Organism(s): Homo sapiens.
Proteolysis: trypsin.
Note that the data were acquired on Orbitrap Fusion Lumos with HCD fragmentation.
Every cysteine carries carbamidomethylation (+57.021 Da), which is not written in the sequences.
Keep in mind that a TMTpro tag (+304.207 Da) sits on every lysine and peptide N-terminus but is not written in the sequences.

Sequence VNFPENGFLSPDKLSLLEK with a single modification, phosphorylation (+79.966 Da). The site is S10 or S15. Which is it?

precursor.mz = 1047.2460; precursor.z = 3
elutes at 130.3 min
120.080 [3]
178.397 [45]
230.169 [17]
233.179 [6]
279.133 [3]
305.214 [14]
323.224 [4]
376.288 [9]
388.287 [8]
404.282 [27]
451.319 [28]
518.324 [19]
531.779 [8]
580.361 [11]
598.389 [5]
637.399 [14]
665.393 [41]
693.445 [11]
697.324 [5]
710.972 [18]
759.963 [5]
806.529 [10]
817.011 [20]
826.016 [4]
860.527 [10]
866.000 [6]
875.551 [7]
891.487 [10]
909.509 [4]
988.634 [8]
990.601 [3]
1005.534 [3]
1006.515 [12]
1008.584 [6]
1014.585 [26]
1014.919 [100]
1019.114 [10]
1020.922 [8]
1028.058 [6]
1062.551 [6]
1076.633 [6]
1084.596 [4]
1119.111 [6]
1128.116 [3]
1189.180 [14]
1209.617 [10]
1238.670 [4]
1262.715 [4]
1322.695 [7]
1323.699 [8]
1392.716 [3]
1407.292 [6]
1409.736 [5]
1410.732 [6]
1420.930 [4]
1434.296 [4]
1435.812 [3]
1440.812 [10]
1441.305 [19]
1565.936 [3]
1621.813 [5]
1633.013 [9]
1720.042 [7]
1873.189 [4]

With the modification at S15, the peptide reads VNFPENGFLSPDKLS(+79.97)LLEK. Compatible with y7²⁺ at 759.963, y9²⁺ at 866.000 and b12 at 1621.813: S15. Not compatible: S10.

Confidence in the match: secure, 99%
Ion assignments:
- b3, 665.39
- y1, 451.32
- b1, 404.28
- precursor-H3PO4³⁺, 1014.59
- y9-H3PO4²⁺, 817.01
- b2, 518.32
- y7-H3PO4²⁺, 710.97
- a3, 637.40
- y16-H3PO4²⁺, 1189.18
- whole tag, 305.21
- y2, 580.36
- y3, 693.45
- y10-H3PO4²⁺, 860.53
- y13-H3PO4²⁺, 1019.11
- b8, 1209.62
- b5, 891.49
- y4, 806.53
- y9-H3PO4, 1633.01
- a1, 376.29
- b9 isotope, 1323.70
- y6-H3PO4, 988.63
- b9, 1322.70
- y5-H3PO4, 875.55
- y10-H3PO4, 1720.04
- b10 isotope, 1410.73
- y9²⁺, 866.00
- b7, 1062.55
- b12, 1621.81
- y7²⁺, 759.96
- b10, 1409.74
- y7-H3PO4, 1420.93
- y17-H3PO4²⁺, 1262.72
- y10²⁺, 909.51
- Imm-F, 120.08
- b10-NH3, 1392.72
- y12-H3PO4²⁺, 990.60
- b6, 1005.53